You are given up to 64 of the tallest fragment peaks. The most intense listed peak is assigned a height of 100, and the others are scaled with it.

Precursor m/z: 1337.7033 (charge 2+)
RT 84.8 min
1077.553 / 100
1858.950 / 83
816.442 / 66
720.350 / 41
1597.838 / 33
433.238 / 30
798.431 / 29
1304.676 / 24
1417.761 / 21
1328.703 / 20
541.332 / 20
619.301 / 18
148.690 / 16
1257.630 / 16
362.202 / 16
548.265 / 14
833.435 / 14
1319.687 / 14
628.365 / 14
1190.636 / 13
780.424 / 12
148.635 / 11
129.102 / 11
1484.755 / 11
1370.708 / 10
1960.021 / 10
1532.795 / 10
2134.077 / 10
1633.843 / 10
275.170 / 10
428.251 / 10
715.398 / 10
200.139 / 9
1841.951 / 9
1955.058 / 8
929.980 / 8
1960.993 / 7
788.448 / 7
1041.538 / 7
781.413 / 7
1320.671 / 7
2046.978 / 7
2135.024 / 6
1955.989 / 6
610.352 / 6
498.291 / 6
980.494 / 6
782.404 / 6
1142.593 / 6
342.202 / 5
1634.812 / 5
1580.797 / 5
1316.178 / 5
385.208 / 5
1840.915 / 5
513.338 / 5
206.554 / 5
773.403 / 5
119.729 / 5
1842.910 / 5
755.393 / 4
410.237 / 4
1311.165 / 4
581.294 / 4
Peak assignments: 275.170 y(3) +GAK; 362.202 y(4) +S; 433.238 y(5) +A; 548.265 y(6) +D; 619.301 y(7) +A; 720.350 y(8) +T; 833.435 y(9) +I; 980.494 y(10) +F; 1077.553 y(11) +P; 1190.636 y(12) +L; 1304.676 y(13) +N; 1417.761 y(14) +I; 1532.795 y(15) +D; 1633.843 y(16) +T; 1858.950 y(18) +PQ; 929.980 y(18)++; 2134.077 y(21) +SST; 200.139 b(2) +AK; 428.251 b(4) +VE; 541.332 b(5) +L; 628.365 b(6) +S; 715.398 b(7) +S; 816.442 b(8) +T; 1142.593 b(11) +PQT; 1257.630 b(12) +D; 1370.708 b(13) +I; 1484.755 b(14) +N; 1597.838 b(15) +L; 1841.951 b(17) +PF; 1955.058 b(18) +I; 129.102 y(1)-H2O; 410.237 b(4)-H2O; 610.352 b(6)-H2O; 798.431 b(8)-H2O; 1580.797 b(15)-NH3; 513.338 a(5); 788.448 a(8); 1328.703 p-H2O++; 342.202 int VEL
Possible identities:
1) AKVELSSTPQTDINLPFITADASGAK - 99%
Modifications: none | Formula: C117H192N30O41 | Share of listed intensity explained: 81% | Bonds covered: 20 of 25 | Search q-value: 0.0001 | Precursor neutral mass: 2673.392 Da | Stretches of unproven order: A1-K2, V3-E4, P9-Q10, G24-K26

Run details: Taxon: Marchantia polymorpha. Recorded for this sample: run type: fraction series; material: thallus with rhizoids; pooled conditions: Tak-1, Tak-2, Mpfer-1, Mpmri-1; extract: strong cation exchange fractionation; fraction: SCX fraction 7. Enzymatic digestion was performed using trypsin. Mass spectrometer: Q Exactive Plus. Fragmentation method: HCD.